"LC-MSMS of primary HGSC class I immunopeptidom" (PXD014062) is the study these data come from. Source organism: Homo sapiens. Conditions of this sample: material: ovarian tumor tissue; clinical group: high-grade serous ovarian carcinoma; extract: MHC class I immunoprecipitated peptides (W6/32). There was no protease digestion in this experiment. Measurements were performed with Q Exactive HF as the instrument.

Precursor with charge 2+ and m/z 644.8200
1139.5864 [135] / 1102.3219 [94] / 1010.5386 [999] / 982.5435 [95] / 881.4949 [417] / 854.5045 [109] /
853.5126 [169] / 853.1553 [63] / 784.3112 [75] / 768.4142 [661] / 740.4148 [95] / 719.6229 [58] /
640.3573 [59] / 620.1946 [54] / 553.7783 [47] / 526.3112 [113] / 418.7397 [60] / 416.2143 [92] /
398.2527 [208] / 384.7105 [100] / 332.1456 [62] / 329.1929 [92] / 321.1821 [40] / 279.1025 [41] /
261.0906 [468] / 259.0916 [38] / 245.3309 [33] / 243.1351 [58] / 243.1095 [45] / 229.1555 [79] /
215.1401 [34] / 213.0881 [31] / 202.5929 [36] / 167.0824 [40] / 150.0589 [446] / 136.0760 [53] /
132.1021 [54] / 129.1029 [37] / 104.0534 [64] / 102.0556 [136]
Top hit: RQIQNQLEEM [99%]
Modified residues: none; Chemical formula: C52H89N17O19S; Calculated mass: 1287.6241 Da; Mass error: +1.0 ppm; Matched intensity: 75%; Bond coverage: 7 of 9; Organism: Homo sapiens; Residues whose order the peaks leave open: R1-I3
Peak annotations: 150.0589 y1 | 279.1025 y2 | 398.2527 b3 | 526.3112 b4 | 640.3573 b5 | 768.4142 b6 | 384.7105 b6²⁺ | 881.4949 b7 | 1010.5386 b8 | 1139.5864 b9 | 261.0906 y2-H2O | 740.4148 a6 | 982.5435 a8 | 215.1401 LE-CO internal | 243.1095 QN internal | 243.1351 LE internal | 259.0916 EE internal | 102.0556 E immonium | 104.0534 M immonium